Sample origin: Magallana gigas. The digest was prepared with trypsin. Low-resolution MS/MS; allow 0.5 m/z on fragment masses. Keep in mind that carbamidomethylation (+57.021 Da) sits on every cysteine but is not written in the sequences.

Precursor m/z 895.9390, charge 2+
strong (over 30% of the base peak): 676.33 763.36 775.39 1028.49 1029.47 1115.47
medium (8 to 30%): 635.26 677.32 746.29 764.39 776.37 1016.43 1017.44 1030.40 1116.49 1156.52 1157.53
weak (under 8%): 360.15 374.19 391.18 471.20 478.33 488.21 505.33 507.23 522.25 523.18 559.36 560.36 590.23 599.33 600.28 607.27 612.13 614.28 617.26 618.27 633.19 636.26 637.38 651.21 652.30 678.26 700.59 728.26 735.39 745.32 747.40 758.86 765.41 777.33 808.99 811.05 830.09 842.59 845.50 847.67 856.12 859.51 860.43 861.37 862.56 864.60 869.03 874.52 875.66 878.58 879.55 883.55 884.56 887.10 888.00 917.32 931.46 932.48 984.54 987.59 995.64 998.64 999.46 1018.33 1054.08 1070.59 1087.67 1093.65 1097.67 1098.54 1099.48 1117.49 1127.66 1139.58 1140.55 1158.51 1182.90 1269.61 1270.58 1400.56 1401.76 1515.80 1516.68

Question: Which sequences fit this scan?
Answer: FQDMIQPGVVPTSESR, 99%

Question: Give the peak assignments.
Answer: 522.25 b4, 523.18 b4+i, 607.27 a5, 617.26 b5-H2O, 635.26 b5, 636.26 b5+i, 676.33 y6, 677.32 y6+i, 745.32 b6-H2O, 746.29 b6-NH3, 747.40 b6-NH3+i, 763.36 b6, 764.39 b6+i, 775.39 y7, 776.37 y7+i, 874.52 y8, 887.10 precursor-H2O(2+), 931.46 y9, 932.48 y9+i, 999.46 b9-NH3, 1016.43 b9, 1017.44 b9+i, 1028.49 y10, 1029.47 y10+i, 1098.54 b10-NH3, 1099.48 b10-NH3+i, 1115.47 b10, 1116.49 b10+i, 1139.58 y11-NH3, 1140.55 y11-NH3+i, 1156.52 y11, 1157.53 y11+i, 1269.61 y12, 1270.58 y12+i, 1515.80 y14, 1516.68 y14+i

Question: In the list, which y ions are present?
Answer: y6, y7, y8, y9, y10, y11, y12 and y14.

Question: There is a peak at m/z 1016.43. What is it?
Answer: Peak at m/z 1016.43, assigned b9: the first 9 residues (FQDMIQPGV), charge 1+.

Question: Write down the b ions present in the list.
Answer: b4, b5, b6, b9 and b10.

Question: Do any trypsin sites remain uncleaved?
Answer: No.